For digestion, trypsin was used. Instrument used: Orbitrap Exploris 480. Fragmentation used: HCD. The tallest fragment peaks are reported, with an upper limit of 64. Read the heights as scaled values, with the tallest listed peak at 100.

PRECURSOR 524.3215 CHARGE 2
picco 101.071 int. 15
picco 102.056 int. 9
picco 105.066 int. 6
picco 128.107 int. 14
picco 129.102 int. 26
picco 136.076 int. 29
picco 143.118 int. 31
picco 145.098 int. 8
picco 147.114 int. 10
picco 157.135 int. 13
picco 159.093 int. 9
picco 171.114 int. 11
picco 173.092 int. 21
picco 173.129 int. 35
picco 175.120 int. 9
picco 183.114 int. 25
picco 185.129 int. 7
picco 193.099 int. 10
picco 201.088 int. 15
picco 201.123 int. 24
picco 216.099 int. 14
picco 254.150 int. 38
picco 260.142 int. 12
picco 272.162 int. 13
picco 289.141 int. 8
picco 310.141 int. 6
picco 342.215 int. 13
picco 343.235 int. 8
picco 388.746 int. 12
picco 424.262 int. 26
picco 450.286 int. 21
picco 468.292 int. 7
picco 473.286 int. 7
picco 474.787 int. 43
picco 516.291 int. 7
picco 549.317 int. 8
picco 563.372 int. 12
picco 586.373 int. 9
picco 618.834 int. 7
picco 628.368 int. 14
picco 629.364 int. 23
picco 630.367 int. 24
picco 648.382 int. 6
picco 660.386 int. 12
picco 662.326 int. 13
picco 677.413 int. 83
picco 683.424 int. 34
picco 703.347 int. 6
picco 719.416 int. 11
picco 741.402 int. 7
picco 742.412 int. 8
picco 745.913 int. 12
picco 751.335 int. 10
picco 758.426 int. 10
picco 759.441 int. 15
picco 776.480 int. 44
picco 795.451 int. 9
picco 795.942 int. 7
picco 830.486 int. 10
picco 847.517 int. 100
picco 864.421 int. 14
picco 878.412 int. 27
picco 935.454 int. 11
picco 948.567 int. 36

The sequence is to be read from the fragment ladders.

From precursor m/z 524.3215 and charge 2+, the neutral mass comes to 1046.628 Da.

Series: y; read from: C-terminus; start: water plus a proton (19.018):
y1 147.114: +128.096 = K
y3 450.286: +303.172 = tentatively F + R, order unknown
y4 563.372: +113.086 = L/I
y5 677.413: +114.041 = N
y6 776.480: +99.067 = V
y7 847.517: +71.037 = A
y8 948.567: +101.050 = T
Remaining mass between the last y ion and MH+: 99.07 = V

b-ion series, N-terminus onward, starting at 1.007 (a proton):
b2 201.123: +200.116 = tentatively L/I + S, or T + V, order unknown
b3 272.162: +71.039 = A

Together the steps give VTAVNL{303.172}K, with each open stretch written as its mass. L is written for L/I.

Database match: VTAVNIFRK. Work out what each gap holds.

FR weighs 303.170, for the gap of 303.172.
Whole peptide: calculated 1046.624 Da, measured 1046.628.

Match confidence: 0.99
Fragment annotation: 847.517 [y7], 677.413 [y5], 776.480 [y6], 474.787 [y8²⁺], 254.150 [b3-H2O], 948.567 [y8], 173.129 [a2], 143.118 [internal AV-CO], 129.102 [y1-H2O], 424.262 [y7²⁺], 183.114 [b2-H2O], 201.123 [b2], 173.092 [internal TA], 450.286 [y3], 272.162 [b3], 563.372 [y4], 660.386 [y5-NH3], 388.746 [y6²⁺], 171.114 [internal AV], 147.114 [y1], 830.486 [y7-NH3], 145.098 [internal TA-CO]